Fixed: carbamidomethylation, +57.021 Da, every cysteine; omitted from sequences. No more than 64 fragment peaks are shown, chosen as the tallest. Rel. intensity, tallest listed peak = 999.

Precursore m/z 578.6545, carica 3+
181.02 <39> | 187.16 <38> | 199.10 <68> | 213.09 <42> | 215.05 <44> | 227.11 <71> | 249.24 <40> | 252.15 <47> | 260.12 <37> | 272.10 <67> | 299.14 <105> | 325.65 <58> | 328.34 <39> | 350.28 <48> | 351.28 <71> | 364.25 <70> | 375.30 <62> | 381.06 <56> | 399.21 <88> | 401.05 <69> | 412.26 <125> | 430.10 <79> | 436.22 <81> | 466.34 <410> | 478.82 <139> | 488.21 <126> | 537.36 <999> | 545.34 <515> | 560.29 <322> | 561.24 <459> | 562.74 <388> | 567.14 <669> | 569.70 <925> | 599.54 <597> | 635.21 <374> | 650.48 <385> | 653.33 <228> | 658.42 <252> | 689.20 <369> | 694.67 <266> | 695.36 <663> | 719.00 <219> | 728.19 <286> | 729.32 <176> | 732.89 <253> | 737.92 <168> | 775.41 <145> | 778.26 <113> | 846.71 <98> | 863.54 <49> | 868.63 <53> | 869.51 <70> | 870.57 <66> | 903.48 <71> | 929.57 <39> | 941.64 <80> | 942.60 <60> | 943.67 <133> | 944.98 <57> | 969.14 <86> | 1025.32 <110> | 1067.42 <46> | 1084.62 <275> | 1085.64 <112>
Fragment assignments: y2 252.15 | y3 351.28 | y4 466.34 | y5 537.36 | y6 650.48 | y6++ 325.65 | y14++ 775.41 | b3 299.14 | b4 412.26 | b8 869.51 | b9++ 478.82 | b10 1084.62 | b11++ 599.54 | b12++ 635.21 | b14-H2O++ 732.89 | b10 iso1 1085.64
Potential peptides:
#1 NALLQLTDSQIADVAR(+6) | 99%
Modifications: a heavy SILAC label on R16 | Elemental formula: C67[13C]6H126N22O26 | Share of listed intensity explained: 34% | Cleavages seen: 10 of 15 | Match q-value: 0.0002 | Protein: U5 small nuclear ribonucleoprotein 200 kDa helicase (SNRNP200, O75643) | Position in protein: 1994-2009 | Observed mass: 1732.942 Da | Order taken from the database: N1-A2, Q5-D8, A15-R16

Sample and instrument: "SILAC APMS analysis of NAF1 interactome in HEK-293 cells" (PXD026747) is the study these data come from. The sample was sourced from Homo sapiens. Affinity purification of GFP-tagged H/ACA RNP proteins (NAF1, NHP2, GAR1) from inducible HEK293 cells with SILAC labelling against control cells without the tagged protein. The aim is to map the interactome and the assembly intermediates of box H/ACA RNPs. Recorded for this sample: strain: Flp-In T-REx 293; material: cells; time: 3 h induction. Peptides were generated by digestion with trypsin. Acquisition was done on LTQ Orbitrap Elite. MS2 resolution: low (0.5 m/z tolerance).